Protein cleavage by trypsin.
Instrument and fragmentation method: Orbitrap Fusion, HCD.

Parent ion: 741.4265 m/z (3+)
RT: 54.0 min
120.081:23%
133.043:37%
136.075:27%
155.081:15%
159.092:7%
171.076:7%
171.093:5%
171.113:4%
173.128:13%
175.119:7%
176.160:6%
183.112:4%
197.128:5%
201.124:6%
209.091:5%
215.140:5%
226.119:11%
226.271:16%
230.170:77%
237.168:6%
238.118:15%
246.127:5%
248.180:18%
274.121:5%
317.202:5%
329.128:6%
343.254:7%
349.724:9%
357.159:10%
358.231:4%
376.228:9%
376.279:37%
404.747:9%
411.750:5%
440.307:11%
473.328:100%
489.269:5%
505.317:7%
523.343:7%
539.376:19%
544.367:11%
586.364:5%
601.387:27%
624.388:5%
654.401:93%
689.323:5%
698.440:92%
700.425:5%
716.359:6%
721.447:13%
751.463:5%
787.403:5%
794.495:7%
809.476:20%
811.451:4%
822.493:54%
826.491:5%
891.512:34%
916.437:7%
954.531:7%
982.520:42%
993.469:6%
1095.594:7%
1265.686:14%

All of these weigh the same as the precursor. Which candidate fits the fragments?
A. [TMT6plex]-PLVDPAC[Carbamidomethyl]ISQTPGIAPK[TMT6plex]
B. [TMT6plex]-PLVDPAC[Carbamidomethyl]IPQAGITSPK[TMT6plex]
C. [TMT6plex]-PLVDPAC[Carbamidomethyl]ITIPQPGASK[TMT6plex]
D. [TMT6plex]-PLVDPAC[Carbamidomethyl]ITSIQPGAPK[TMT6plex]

Option D. b and y ions matched to peaks: 11 for A, 10 for B, 8 for C and 15 for D.

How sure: firm, 99%
Interpreted peaks: 133.04: immonium C(cam), 155.08: int PG, 173.13: int SI-28, 183.11: int SI-18, 197.13: int IT-18, 201.12: int SI, 215.14: int IT, 226.12: int QP, 230.17: intact tag, 237.17: y2^2, 246.13: int C[Carbamidomethyl]I-28, 274.12: int C[Carbamidomethyl]I, 329.13: int PAC[Carbamidomethyl], 349.72: y5^2, 376.28: y1, 440.31: b2, 473.33: y2, 539.38: b3, 544.37: y3, 601.39: y4, 654.40: b4, 698.44: y5, 751.46: b5, 794.50: a6, 809.48: y6-17, 822.49: b6, 826.49: y6, 954.53: a7, 982.52: b7, 1095.59: b8, 1265.69: b10-18